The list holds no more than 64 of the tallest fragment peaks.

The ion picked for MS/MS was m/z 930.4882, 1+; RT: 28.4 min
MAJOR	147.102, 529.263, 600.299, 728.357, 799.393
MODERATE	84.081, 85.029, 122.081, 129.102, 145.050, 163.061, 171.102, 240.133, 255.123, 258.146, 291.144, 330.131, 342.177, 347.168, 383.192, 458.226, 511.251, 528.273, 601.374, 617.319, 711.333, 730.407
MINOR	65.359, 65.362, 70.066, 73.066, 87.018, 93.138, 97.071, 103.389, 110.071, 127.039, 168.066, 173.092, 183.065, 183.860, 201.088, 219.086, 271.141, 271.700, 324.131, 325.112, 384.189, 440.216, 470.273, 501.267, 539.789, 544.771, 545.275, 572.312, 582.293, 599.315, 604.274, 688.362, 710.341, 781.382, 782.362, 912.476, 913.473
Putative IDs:
1) AEEKAAQAL	0.99
Modified residues: none; Mass error: -1.0 ppm; Matched intensity: 56%; Backbone bonds with an ion: 7 of 8; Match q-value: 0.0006; Source protein: Reduced folate transporter (SLC19A1, P41440); Position in protein: 476-484; Protein's organism: Homo sapiens
What each peak is: {"Imm-K-17": 84.081, "a2": 173.092, "b2": 201.088, "internal EK-18": 240.133, "internal EK": 258.146, "internal AAQ": 271.141, "b3": 330.131, "internal AAQA": 342.177, "b4-18": 440.216, "b4": 458.226, "a5": 501.267, "b5-18": 511.251, "b5": 529.263, "b6-18": 582.293, "b6": 600.299, "y6": 601.374, "b7-18": 710.341, "b7-17": 711.333, "b7": 728.357, "y7": 730.407, "b8-18": 781.382, "b8-17": 782.362, "b8": 799.393, "p-18": 912.476, "p-17": 913.473}

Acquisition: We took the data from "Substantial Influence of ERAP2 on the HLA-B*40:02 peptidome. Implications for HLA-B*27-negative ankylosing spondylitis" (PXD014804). The specimen is from Homo sapiens. Recorded for this sample: strain: HMy2.C1R transfected with HLA-B*40:02; material: B lymphoblastoid cells; extract: HLA class I-bound peptides (W6/32 immunoaffinity, acid elution). Digestion: none; peptides measured without protease treatment. Instrument used: Q Exactive. Fragmentation used: HCD.